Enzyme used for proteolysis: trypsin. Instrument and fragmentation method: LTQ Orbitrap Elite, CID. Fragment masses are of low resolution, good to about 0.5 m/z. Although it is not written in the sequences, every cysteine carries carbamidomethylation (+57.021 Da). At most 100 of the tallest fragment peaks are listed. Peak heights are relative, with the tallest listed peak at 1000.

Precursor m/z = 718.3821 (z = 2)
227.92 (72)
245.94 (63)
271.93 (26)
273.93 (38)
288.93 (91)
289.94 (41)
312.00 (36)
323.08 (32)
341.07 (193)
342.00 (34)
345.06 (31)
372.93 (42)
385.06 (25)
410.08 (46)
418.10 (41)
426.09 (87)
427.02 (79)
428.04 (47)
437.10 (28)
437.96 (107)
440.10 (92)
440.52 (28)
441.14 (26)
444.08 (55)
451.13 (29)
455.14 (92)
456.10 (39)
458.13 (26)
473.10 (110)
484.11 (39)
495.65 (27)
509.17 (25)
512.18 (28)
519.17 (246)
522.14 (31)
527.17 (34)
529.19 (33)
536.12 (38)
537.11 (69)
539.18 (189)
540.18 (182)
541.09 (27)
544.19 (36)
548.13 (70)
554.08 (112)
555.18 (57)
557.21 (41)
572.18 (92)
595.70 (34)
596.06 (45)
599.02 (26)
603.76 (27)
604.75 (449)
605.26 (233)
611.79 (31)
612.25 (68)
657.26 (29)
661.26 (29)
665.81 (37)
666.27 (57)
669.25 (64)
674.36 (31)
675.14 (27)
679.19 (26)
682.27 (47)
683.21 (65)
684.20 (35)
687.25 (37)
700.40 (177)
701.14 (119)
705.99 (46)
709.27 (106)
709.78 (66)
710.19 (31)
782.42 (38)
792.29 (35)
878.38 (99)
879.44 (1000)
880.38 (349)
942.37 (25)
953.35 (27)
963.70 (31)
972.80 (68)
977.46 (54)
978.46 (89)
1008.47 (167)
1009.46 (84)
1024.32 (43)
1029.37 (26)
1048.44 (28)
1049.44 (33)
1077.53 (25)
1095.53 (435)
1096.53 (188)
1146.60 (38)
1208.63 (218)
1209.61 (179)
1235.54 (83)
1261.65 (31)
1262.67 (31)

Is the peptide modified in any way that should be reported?
No modification to report.

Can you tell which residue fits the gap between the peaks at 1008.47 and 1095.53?
Delta = 87.06; match: serine (S) (residue mass 87.03).

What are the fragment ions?
b3-H2O at 323.08; b3 at 341.07; y7^2 at 440.10; a5 at 529.19; b5-H2O at 539.18; b5 at 557.21; y10^2 at 604.75; y5 at 669.25; parent-H2O^2 at 709.27; y6 at 782.42; b8-H2O at 878.38; y7 at 879.44; y7 isotope at 880.38; y8 at 1008.47; y9-H2O at 1077.53; y9 at 1095.53; y9 isotope at 1096.53; b10 at 1146.60; y10 at 1208.63; y10 isotope at 1209.61; b11 at 1261.65

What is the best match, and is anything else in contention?
1. NILSEPLEIHDR (99%)

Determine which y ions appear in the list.
y5, y6, y7, y8, y9 and y10.

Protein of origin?
Dipeptide ABC transporter ATP-binding protein (GUK36_19360, A0A444IHM4, Rhizobium leguminosarum), residues 422 to 433; number of other genes with the same peptide: 19.

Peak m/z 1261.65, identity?
Peak at m/z 1261.65, assigned b11: the first 11 residues (NILSEPLEIHD), charge 1+.

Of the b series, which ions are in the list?
b3, b5, b10 and b11.